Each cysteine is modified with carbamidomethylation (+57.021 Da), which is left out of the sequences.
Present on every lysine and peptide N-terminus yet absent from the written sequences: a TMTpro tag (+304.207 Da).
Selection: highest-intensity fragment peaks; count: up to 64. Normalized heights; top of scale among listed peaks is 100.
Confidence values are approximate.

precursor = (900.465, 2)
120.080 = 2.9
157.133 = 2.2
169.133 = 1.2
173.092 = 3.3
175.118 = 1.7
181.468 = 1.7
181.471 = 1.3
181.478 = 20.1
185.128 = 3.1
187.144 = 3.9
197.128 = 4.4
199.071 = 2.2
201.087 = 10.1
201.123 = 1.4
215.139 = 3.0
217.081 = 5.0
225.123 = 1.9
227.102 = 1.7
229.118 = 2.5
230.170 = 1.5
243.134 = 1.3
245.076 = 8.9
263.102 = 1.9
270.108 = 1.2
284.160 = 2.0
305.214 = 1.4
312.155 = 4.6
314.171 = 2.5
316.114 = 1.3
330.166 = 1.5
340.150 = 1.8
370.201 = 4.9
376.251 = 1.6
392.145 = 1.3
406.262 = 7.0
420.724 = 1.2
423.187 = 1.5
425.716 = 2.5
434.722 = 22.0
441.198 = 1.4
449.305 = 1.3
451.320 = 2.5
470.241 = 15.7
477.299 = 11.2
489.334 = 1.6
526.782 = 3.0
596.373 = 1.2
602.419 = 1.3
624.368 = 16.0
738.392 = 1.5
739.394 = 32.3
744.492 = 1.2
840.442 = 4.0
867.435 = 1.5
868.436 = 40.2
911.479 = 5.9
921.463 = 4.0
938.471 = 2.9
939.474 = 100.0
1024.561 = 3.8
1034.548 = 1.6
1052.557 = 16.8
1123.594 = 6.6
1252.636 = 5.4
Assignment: TAFDEAIAELDTLS, confident, 99%
PTMs: only the fixed ones; Elemental formula: C73[13C]7H127N15[15N]2O29; Intensity explained: 77%; Bonds covered: 9 of 13; Observed mass: 1798.915 Da; Cleavage: one end was not made by the enzyme; Stretches of unproven order: L10-S14
Annotation: 406.262 b1 | 477.299 b2 | 624.368 b3 | 739.394 b4 | 868.436 b5 | 939.474 b6 | 1052.557 b7 | 1123.594 b8 | 1252.636 b9 | 201.123 y2-18 | 921.463 b6-18 | 1034.548 b7-18 | 449.305 a2 | 596.373 a3 | 840.442 a5 | 911.479 a6 | 1024.561 a7 | 157.133 internal AI-28 | 173.092 internal EA-28 | 185.128 internal AI | 187.144 internal TL-28 | 197.128 internal TL-18 | 199.071 internal DT-18 | 201.087 internal EA | 215.139 internal TL | 217.081 internal DT | 225.123 internal EL-18 | 229.118 internal LD | 243.134 internal EL | 245.076 internal DE | 263.102 internal FD | 312.155 internal LDT-18 | 314.171 internal EAI | 316.114 internal DEA | 330.166 internal LDT | 392.145 internal FDE | 120.080 Imm-F | 305.214 whole tag

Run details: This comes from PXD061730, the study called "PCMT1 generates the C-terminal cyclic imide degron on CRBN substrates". The study's record names Homo sapiens and Mus musculus. Recorded for this sample: run type: fraction series; material: hippocampus; tmt channels: wild type and Crbn knockout mice (4 each); fraction: 4. Protease: trypsin. The instrument in this experiment was Orbitrap Eclipse; ions were fragmented by HCD.